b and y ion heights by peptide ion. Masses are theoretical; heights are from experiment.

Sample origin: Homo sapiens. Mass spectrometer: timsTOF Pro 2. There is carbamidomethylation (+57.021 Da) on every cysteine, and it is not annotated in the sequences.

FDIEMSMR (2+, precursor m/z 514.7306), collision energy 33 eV
263.103 94 b2
393.191 100 y3
524.232 68 y4
636.270 39 b5
653.275 91 y5
766.359 70 y6
881.386 21 y7

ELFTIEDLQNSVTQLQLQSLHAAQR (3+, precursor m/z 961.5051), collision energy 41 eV
243.134 54 b2
303.178 100 y2
390.202 61 b3
445.252 39 y4
491.250 50 b4
512.288 60 y9 2+
576.318 44 y10 2+
582.311 39 y5
695.395 28 y6
696.889 50 y12 2+
733.377 71 b6
747.413 66 y13 2+
782.427 28 y7
848.404 22 b7
910.485 32 y8
961.488 59 b8
961.514 62 y17 2+
1018.056 64 y18 2+
1023.569 34 y9
1075.569 50 y19 2+
1140.091 59 y20 2+
1151.628 29 y10
1196.633 45 y21 2+
1247.156 49 y22 2+
1320.691 26 y23 2+

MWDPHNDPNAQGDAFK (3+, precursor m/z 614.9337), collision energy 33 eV
294.181 21 y2
318.127 20 b2
365.218 14 y3
433.154 28 b3
474.233 16 y9 2+
480.245 12 y4
497.198 19 b8 2+
530.207 10 b4
537.267 44 y5
554.219 23 b9 2+
589.738 27 b10 2+
657.297 21 y12 2+
665.325 49 y6
667.266 13 b5
705.823 100 y13 2+
736.362 32 y7
763.337 13 y14 2+
775.310 12 b14 2+
781.309 12 b6
848.844 5 b15 2+
850.405 16 y8
856.377 14 y15 2+
896.336 26 b7
947.458 24 y9
993.388 8 b8
1062.485 10 y10
1176.528 10 y11
1178.468 9 b10
1313.587 4 y12
1410.640 12 y13

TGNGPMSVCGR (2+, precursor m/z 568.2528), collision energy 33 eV
232.140 49 y2
330.141 52 b4
491.239 32 y4
578.271 100 y5
709.312 25 y6
806.365 90 y7
1034.451 65 y10

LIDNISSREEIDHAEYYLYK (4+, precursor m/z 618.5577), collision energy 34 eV
310.176 58 y2
375.197 100 y5 2+
423.260 67 y3
543.766 67 y8 2+
586.324 36 y4
601.280 32 y9 2+
749.387 25 y5
861.918 61 b15 2+
878.429 32 y6
949.467 56 y7
951.947 78 y15 2+
1008.489 65 y16 2+
1024.982 76 b17 2+
1065.510 58 y17 2+
1086.526 45 y8

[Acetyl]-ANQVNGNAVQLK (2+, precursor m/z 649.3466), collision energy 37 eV
356.156 63 b3
388.255 97 y3
455.225 41 b4
487.324 100 y4
558.361 46 y5
626.289 59 b6
672.404 86 y6
729.425 66 y7
740.332 54 b7
811.369 41 b8
843.468 89 y8
942.537 73 y9

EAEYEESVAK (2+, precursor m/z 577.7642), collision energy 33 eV
533.293 43 y5
622.235 53 b5
662.336 100 y6
825.399 63 y7
954.441 52 y8

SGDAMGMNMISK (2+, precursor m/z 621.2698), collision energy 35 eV
260.088 65 b3
331.125 61 b4
347.229 25 y3
478.269 30 y4
519.187 33 b6
592.312 58 y5
723.353 45 y6
780.374 100 y7
895.311 30 b9
911.415 20 y8
982.452 31 y9
1095.427 40 b11
1154.500 21 y11

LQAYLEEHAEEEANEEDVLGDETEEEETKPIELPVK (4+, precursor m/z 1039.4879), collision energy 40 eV
242.150 80 b2
313.187 56 b3
343.234 42 y3
456.318 59 y4
476.250 13 b4
528.261 58 b9 2+
585.361 54 y5
589.334 20 b5
592.783 91 b10 2+
657.304 72 b11 2+
706.388 8 y12 2+
721.825 77 b12 2+
757.344 71 b13 2+
770.909 67 y13 2+
795.497 48 y7
814.365 59 b14 2+
821.433 56 y14 2+
878.887 30 b15 2+
923.592 44 y8
943.408 19 b16 2+
943.467 100 y16 2+
971.978 23 y17 2+
1000.921 79 b17 2+
1028.520 82 y18 2+
1050.456 68 b18 2+
1078.054 58 y19 2+
1106.998 91 b19 2+
1135.568 74 y20 2+
1200.089 54 y21 2+
1264.610 43 y22 2+
1313.601 18 b11
1321.632 50 y23 2+
1421.672 66 y25 2+
1442.643 20 b12